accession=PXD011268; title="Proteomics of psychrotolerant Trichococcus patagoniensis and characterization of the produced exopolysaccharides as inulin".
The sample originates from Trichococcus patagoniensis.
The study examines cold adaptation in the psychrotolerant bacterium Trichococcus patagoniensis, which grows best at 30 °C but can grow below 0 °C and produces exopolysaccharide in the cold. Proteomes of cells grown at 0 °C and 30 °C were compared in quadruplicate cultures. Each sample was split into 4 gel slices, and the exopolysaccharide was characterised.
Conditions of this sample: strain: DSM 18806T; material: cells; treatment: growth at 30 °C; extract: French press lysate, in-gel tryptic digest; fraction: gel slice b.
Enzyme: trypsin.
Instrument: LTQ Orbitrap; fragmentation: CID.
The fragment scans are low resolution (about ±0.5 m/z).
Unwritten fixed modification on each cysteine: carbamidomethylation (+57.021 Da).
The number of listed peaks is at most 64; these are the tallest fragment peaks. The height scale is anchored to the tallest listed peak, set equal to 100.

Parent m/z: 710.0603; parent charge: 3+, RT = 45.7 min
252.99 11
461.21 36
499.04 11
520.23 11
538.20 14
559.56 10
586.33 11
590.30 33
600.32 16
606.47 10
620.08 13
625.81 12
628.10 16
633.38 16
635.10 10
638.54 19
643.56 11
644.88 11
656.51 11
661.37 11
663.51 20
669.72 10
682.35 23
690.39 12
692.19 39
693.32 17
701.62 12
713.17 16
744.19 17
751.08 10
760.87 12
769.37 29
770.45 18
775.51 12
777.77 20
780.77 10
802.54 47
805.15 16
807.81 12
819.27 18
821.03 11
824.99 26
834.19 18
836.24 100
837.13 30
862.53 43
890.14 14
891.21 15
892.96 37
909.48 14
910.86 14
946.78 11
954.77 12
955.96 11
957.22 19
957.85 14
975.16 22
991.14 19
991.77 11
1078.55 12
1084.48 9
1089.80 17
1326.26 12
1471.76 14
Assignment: IIGIDLGTTNSAVAVLEGGEAK - 60%
Precursor neutral mass: 2127.159 Da
Fragment matches: 461.21 is y_5; 590.30 is y_6; 802.54 is y_8; 682.35 is b_7; 862.53 is b_18++; 991.77 is b_21++